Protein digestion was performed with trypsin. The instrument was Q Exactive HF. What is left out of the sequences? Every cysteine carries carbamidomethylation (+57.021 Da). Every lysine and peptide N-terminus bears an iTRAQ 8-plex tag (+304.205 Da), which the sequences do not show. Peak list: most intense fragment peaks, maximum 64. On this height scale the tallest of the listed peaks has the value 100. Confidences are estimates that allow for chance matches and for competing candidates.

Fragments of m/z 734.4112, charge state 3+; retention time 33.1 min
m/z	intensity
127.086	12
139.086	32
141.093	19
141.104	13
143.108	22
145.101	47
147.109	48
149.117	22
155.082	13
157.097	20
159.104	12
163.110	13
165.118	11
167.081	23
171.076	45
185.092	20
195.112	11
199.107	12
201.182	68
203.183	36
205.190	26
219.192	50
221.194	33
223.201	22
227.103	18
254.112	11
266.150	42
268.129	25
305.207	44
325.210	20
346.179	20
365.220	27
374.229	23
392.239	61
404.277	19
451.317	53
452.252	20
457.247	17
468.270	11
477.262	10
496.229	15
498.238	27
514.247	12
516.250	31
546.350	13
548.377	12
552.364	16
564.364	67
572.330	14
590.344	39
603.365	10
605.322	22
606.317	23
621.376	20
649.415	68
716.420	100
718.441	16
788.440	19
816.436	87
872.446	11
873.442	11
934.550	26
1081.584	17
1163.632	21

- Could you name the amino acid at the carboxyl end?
  Lysine [K].

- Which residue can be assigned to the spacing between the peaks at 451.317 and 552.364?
  The residue mass of threonine (T) is 101.048, which matches the gap of 101.047.

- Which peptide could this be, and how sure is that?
  SPTPEPPAVSPSTPTK, 0.99

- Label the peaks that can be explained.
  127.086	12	?
139.086	32	?
141.093	19	?
141.104	13	?
143.108	22	?
145.101	47	?
147.109	48	?
149.117	22	?
155.082	13	?
157.097	20	?
159.104	12	?
163.110	13	?
165.118	11	?
167.081	23	?
171.076	45	?
185.092	20	?
195.112	11	?
199.107	12	?
201.182	68	?
203.183	36	?
205.190	26	?
219.192	50	?
221.194	33	?
223.201	22	?
227.103	18	?
254.112	11	?
266.150	42	internal-PPA
268.129	25	?
305.207	44	?
325.210	20	y3++
346.179	20	?
365.220	27	internal-PPAV
374.229	23	?
392.239	61	b1+
404.277	19	?
451.317	53	y1+
452.252	20	internal-PPAVS
457.247	17	?
468.270	11	?
477.262	10	?
496.229	15	?
498.238	27	?
514.247	12	?
516.250	31	?
546.350	13	?
548.377	12	?
552.364	16	y2+
564.364	67	?
572.330	14	b3-H2O+
590.344	39	b3+
603.365	10	?
605.322	22	?
606.317	23	?
621.376	20	?
649.415	68	y3+
716.420	100	?
718.441	16	?
788.440	19	a5+
816.436	87	b5+
872.446	11	?
873.442	11	?
934.550	26	y6+
1081.584	17	b8+
1163.632	21	?

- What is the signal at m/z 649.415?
  The m/z 649.415 peak is y3+, meaning the last 3 residues (PTK), charge 1+.

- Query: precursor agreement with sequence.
  Taking 734.4140 as the calculated m/z, the error equals -3.8 ppm.